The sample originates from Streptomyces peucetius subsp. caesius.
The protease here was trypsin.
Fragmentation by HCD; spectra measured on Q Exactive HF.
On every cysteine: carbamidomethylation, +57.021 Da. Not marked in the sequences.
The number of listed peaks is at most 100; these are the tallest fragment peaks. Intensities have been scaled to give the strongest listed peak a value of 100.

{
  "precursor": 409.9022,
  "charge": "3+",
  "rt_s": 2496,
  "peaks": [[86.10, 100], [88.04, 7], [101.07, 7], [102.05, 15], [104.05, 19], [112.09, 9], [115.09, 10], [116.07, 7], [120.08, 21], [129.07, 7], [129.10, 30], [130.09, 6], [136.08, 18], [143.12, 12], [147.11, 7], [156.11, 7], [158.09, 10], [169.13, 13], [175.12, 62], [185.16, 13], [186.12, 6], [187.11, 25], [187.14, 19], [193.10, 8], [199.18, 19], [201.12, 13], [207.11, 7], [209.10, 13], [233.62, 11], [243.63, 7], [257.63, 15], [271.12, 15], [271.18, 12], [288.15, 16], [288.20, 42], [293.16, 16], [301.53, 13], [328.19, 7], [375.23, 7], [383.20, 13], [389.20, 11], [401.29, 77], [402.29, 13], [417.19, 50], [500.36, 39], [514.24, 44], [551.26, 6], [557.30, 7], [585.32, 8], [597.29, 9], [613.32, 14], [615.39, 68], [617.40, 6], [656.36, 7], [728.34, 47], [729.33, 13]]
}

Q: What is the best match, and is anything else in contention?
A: MREPVDVLIR (0.99)

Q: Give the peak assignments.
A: 175.12 is y1, 288.20 is y2, 401.29 is y3, 500.36 is y4, 615.39 is y5, 288.15 is b2, 417.19 is b3, 209.10 is b3++, 514.24 is b4, 257.63 is b4++, 613.32 is b5, 728.34 is b6, 158.09 is y1-NH3, 271.18 is y2-NH3, 271.12 is b2-NH3, 389.20 is a3, 585.32 is a5, 328.19 is DVL internal, 383.20 is REP internal, 86.10 is L/I immonium, 88.04 is D immonium, 102.05 is E immonium, 104.05 is M immonium, 112.09 is R-NH3 immonium

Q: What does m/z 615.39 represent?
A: Ion y5 is the peak at m/z 615.39: the last 5 residues (DVLIR), charge 1+.

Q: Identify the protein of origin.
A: Deoxyuridine 5'-triphosphate nucleotidohydrolase (dut, A0ABY6IDJ1), residues 1 to 10.

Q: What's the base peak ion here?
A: The m/z 86.10 peak is L/I immonium, meaning the immonium ion of leucine or isoleucine.

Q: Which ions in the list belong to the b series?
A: b2, b3, b4, b5 and b6.